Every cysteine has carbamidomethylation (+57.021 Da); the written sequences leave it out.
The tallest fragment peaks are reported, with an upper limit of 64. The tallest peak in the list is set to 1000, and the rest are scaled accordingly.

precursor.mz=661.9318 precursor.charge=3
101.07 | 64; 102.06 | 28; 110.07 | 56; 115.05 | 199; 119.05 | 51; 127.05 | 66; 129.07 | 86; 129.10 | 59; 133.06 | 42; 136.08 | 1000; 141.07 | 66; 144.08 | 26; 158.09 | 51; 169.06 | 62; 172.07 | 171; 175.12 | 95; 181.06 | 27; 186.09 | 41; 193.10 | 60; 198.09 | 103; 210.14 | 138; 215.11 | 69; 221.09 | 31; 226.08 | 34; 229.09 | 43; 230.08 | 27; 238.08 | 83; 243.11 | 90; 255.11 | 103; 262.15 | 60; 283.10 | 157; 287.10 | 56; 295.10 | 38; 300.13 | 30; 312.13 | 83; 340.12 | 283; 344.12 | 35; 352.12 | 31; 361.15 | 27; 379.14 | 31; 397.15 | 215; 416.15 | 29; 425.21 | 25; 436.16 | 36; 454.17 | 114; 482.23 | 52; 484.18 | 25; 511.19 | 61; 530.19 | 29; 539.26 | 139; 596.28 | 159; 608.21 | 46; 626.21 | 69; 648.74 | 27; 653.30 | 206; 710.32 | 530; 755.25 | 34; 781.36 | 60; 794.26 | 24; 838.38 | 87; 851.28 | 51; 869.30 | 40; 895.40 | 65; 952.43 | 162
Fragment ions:
| m/z | ion |
|---|---|
| 175.12 | y(1) |
| 262.15 | y(2) |
| 425.21 | y(3) |
| 482.23 | y(4) |
| 539.26 | y(5) |
| 596.28 | y(6) |
| 653.30 | y(7) |
| 710.32 | y(8) |
| 781.36 | y(9) |
| 838.38 | y(10) |
| 895.40 | y(11) |
| 952.43 | y(12) |
| 169.06 | b(2) |
| 226.08 | b(3) |
| 283.10 | b(4) |
| 340.12 | b(5) |
| 397.15 | b(6) |
| 454.17 | b(7) |
| 511.19 | b(8) |
| 626.21 | b(9) |
| 755.25 | b(10) |
| 869.30 | b(12) |
| 158.09 | y(1)-NH3 |
| 379.14 | b(6)-H2O |
| 436.16 | b(7)-H2O |
| 608.21 | b(9)-H2O |
| 794.26 | b(11)-H2O |
| 851.28 | b(12)-H2O |
| 141.07 | a(2) |
| 198.09 | a(3) |
| 255.11 | a(4) |
| 312.13 | a(5) |
| 115.05 | int. GG |
| 129.07 | int. GA |
| 172.07 | int. GGG |
| 186.09 | int. GGA |
| 193.10 | int. GY-CO |
| 221.09 | int. GY |
| 229.09 | int. GGGG |
| 230.08 | int. GGD |
| 243.11 | int. GGGA |
| 287.10 | int. GGGD |
| 101.07 | imm Q |
| 102.06 | imm E |
| 136.08 | imm Y |
ID: [Gln->pyro-Glu]-QGGGGGGGDEGGYGGGAGGGGGYSR
ID confidence: high
Modified residues: cyclisation to pyroglutamate on the N-terminus
Theoretical neutral mass: 1982.7739 Da
Intensity explained: 85%
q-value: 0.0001
Protein: Single-stranded DNA-binding protein (ssb, A0A367PKY3)
Protein positions: 112-136
Taxon: Cupriavidus necator
Precursor neutral mass: 1982.774 Da

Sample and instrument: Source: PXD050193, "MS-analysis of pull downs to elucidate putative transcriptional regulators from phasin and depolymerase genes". Source organism: Cupriavidus necator H16. Conditions of this sample: strain: Re2058/pCB113 (derived from H16); material: promoter pull-down eluate from crude protein extract; medium: mineral salts medium with canola oil and urea; treatment: promoter DNA pull-down. The proteins underwent trypsin digestion. Measurements were performed with Q Exactive HF as the instrument. The software merged each recognised isotope cluster into one peak at charge 1.